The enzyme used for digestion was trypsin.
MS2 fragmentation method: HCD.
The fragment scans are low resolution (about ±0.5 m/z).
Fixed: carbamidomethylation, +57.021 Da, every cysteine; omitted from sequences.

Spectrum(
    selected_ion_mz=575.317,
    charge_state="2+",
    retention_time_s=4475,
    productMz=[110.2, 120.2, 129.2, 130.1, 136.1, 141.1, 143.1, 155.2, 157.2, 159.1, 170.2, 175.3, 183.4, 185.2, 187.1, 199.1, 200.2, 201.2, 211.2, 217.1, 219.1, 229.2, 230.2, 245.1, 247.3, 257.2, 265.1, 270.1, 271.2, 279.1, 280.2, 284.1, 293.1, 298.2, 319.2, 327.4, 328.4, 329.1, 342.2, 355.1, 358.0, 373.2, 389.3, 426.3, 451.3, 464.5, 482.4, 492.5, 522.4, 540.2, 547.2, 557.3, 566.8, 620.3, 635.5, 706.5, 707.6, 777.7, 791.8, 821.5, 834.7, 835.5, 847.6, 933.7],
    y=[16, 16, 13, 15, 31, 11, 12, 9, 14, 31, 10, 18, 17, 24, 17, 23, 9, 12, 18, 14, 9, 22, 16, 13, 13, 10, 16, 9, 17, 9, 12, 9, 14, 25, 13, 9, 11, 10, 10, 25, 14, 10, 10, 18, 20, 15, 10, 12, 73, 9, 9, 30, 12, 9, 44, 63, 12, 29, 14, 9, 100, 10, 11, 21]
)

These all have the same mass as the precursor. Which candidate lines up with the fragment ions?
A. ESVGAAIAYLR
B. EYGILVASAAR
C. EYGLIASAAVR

Option: A; peptide: ESVGAAIAYLR. b and y ions matched: 11 for A, 2 for B and 2 for C.

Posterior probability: 0.99
Identified fragments: 834.7 [y8] | 522.4 [y4] | 706.5 [y6] | 635.5 [y5] | 136.1 [immonium Y] | 777.7 [y7] | 298.2 [b3-H2O] | 199.1 [b2-H2O] | 933.7 [y9] | 451.3 [y3] | 175.3 [y1] | 426.3 [b5-H2O] | 217.1 [b2] | 157.2 [y1-H2O] | 707.6 [y6 M+1] | 835.5 [y8 M+1] | 373.2 [b4]